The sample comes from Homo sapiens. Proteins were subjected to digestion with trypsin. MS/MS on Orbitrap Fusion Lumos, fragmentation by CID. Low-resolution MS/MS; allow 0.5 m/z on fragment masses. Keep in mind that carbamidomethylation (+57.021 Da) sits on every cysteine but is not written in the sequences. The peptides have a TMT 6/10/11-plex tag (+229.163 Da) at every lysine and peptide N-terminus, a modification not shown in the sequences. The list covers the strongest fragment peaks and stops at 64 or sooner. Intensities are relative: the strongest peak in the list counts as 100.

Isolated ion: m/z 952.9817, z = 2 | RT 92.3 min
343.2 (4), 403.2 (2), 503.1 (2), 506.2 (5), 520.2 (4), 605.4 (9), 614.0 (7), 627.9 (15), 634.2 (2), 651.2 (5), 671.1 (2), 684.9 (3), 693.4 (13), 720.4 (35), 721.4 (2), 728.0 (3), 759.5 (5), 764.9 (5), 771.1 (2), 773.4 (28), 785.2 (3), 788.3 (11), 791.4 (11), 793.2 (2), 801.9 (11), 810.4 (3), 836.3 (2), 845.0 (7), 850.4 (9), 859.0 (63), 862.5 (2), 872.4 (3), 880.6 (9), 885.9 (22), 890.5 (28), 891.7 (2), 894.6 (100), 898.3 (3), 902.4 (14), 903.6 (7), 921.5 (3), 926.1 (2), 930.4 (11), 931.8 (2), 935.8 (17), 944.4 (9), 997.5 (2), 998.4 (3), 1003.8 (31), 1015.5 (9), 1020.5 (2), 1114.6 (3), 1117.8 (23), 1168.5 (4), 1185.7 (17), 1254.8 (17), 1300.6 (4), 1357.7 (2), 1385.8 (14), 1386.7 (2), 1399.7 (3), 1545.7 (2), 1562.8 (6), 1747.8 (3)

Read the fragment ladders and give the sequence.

The precursor at m/z 952.9817 with charge 2+ has a neutral mass of 1903.949 Da.

y series read C-terminus first; origin at water plus a proton (19.018):
y 520.2: +501.2 = a gap that this step does not resolve
y 651.2: +131.0 = M
y 788.3: +137.1 = H
y 902.4: +114.1 = N
y 1015.5: +113.1 = L/I
y 1114.6: +99.1 = V
y 1185.7: +71.1 = A
y 1300.6: +114.9 = D
y 1399.7: +99.1 = V
y 1562.8: +163.1 = Y
From the last y ion up to MH+: 342.2 = L/I with the terminal +229.16

The b ladder begins at 1.007 (a proton) and is read from the N-terminus:
b2 506.2: +505.2 = a gap that fits E + F, or E + M(+15.99), or L/I + Y, after taking off the terminal +229.16 (order open)
b3 605.4: +99.2 = V
b4 720.4: +115.0 = D
b5 791.4: +71.0 = A
b6 890.5: +99.1 = V
b7 1003.8: +113.3 = L/I
b8 1117.8: +114.0 = N
b9 1254.8: +137.0 = H
b10 1385.8: +131.0 = M
(MH+ - H2O) less the final b ion: 501.1 = a gap that this step does not resolve

Result: LYVDAVLNHM<gap 501.2>, incomplete where a mass is shown. Each L may be isoleucine.

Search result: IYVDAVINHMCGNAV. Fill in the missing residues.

501.2: C(+57.02)GNAV, 501.201 by calculation
Total: 1903.949 Da calculated, 1903.949 Da from the precursor.

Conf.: near certain
Labelled peaks: 506.2 = b2, 520.2 = y5, 605.4 = b3, 627.9 = b9^2+, 634.2 = y6-NH3, 651.2 = y6, 693.4 = b10^2+, 720.4 = b4, 721.4 = b4 iso1, 788.3 = y7, 791.4 = b5, 801.9 = b12^2+, 859.0 = b13^2+, 862.5 = a6, 872.4 = b6-H2O, 890.5 = b6, 891.7 = b6 iso1, 894.6 = b14^2+, 902.4 = y8, 903.6 = y8 iso1, 944.4 = p-H2O^2+, 997.5 = y9-H2O, 998.4 = y9-NH3, 1003.8 = b7, 1015.5 = y9, 1114.6 = y10, 1117.8 = b8, 1168.5 = y11-NH3, 1185.7 = y11, 1254.8 = b9, 1300.6 = y12, 1385.8 = b10, 1386.7 = b10 iso1, 1399.7 = y13, 1562.8 = y14